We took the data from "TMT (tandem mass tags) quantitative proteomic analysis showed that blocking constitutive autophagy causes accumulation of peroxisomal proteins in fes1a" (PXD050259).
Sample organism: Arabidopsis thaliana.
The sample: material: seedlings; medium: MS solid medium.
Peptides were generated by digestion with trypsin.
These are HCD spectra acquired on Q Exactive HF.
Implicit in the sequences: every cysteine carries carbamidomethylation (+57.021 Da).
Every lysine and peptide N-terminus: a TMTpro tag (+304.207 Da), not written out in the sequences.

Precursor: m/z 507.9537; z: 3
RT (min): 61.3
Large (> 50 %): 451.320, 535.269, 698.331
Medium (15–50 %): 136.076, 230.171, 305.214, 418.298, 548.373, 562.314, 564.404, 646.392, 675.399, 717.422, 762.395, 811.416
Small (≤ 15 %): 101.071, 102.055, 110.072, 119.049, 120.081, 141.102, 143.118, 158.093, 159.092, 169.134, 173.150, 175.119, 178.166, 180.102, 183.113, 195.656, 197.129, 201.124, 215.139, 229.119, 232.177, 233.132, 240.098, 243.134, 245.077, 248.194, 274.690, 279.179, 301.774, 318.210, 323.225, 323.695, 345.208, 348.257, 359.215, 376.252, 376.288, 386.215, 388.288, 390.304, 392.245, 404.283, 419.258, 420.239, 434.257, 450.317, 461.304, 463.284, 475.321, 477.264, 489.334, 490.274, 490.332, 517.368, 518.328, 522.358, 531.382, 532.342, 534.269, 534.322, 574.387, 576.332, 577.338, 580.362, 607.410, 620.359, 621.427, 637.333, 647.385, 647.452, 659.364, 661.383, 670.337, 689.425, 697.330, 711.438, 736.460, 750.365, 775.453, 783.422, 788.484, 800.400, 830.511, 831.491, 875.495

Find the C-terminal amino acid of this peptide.
K, that is, lysine.

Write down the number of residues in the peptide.
7 residues long.

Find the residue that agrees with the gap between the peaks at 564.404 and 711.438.
Here the gap is 147.034, a match for methionine (M) with oxidation with its residue mass of 147.035.

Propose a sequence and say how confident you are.
#1 DDYLM[Oxidation]IK (confident, 98%)

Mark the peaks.
mz,ion
451.320,y1
564.404,y2
711.438,y3
420.239,b1
535.269,b2
698.331,b3
811.416,b4
392.245,a1
670.337,a3
783.422,a4
136.076,Imm-Y
305.214,tag ion